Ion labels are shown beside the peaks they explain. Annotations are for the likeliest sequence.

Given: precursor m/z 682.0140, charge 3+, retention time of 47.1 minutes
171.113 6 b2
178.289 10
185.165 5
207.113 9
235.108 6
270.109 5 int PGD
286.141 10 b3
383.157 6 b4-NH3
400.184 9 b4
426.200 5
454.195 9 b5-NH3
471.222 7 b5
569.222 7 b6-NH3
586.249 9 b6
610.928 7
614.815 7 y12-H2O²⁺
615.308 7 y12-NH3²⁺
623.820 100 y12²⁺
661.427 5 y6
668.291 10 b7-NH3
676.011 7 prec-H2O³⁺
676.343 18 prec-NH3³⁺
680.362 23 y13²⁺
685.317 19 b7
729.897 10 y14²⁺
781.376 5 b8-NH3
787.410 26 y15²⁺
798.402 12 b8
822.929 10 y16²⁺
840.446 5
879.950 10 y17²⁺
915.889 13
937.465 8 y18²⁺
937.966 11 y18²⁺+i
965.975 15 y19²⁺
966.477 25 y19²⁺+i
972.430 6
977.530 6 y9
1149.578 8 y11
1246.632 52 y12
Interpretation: LGDNADVIPGDSNDSSVLKK, almost certain
Calculated monoisotopic mass: 2043.0120 Da
Explained intensity: 87%
Species: Escherichia coli
Precursor neutral mass: 2043.020 Da
Stretches of unproven order: G10-D11, S12-D14, S15-K20

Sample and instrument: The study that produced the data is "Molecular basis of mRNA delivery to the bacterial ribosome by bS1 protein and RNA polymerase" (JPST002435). Sample from Escherichia coli. Conditions of this sample: fraction: peptide SEC fraction 9. Peptides were generated by digestion with trypsin. For these measurements the instrument was Orbitrap Fusion Lumos and fragmentation was done by HCD.